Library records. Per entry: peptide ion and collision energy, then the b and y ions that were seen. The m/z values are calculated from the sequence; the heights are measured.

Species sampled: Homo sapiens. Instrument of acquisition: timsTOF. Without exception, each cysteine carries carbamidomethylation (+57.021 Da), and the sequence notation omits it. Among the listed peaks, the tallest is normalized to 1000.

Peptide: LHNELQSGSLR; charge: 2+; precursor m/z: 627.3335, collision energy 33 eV
251.150 (995) <b2>, 365.193 (234) <b3>, 432.257 (517) <y4>, 494.236 (187) <b4>, 519.289 (564) <y5>,
607.320 (225) <b5>, 647.347 (421) <y6>, 735.378 (402) <b6>, 760.431 (158) <y7>, 879.432 (258) <b8>,
889.474 (723) <y8>, 1003.517 (1000) <y9>, 1140.576 (182) <y10>

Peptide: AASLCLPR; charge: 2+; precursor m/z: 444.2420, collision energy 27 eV
272.172 (199) <y2>, 385.256 (289) <y3>, 545.286 (1000) <y4>, 616.312 (347) <b6>, 658.370 (237) <y5>,
713.365 (388) <b7>, 745.403 (979) <y6>, 816.440 (296) <y7>

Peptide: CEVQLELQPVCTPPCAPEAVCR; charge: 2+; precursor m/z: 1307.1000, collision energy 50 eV
335.150 (1000) <y2>, 731.350 (667) <y6>, 759.334 (556) <b6>, 872.418 (467) <b7>, 1000.477 (767) <b8>,
1156.524 (745) <y10>, 1196.598 (433) <b10>, 1457.676 (456) <b12>

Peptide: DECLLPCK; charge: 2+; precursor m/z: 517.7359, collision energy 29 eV
245.077 (485) <b2>, 307.143 (323) <y2>, 404.196 (1000) <y3>, 405.107 (354) <b3>, 517.280 (533) <y4>,
518.192 (323) <b4>, 630.364 (677) <y5>, 631.276 (196) <b5>, 790.395 (323) <y6>

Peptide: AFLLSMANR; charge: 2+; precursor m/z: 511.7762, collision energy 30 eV
219.113 (315) <b2>, 289.162 (305) <y2>, 332.197 (427) <b3>, 360.199 (625) <y3>, 491.239 (706) <y4>,
578.271 (807) <y5>, 691.356 (1000) <y6>, 804.440 (457) <y7>, 848.433 (157) <b8>, 951.508 (157) <y8>

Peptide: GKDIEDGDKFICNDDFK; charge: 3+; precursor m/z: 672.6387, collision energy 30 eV
294.181 (735) <y2>, 409.208 (223) <y3>, 414.235 (512) <b4>, 609.804 (1000) <b11^2>, 638.278 (430) <y5>,
658.304 (669) <b6>, 715.326 (521) <b7>, 798.309 (587) <y6>, 804.354 (661) <b14^2>, 858.383 (372) <y14^2>,
861.867 (711) <b15^2>, 911.393 (364) <y7>, 915.896 (859) <y15^2>, 958.448 (917) <b9>, 1058.461 (256) <y8>

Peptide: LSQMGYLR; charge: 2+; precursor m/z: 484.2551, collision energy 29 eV
288.203 (989) <y2>, 329.182 (532) <b3>, 451.266 (521) <y3>, 508.288 (855) <y4>, 639.328 (349) <y5>,
680.307 (301) <b6>, 767.387 (1000) <y6>, 854.419 (855) <y7>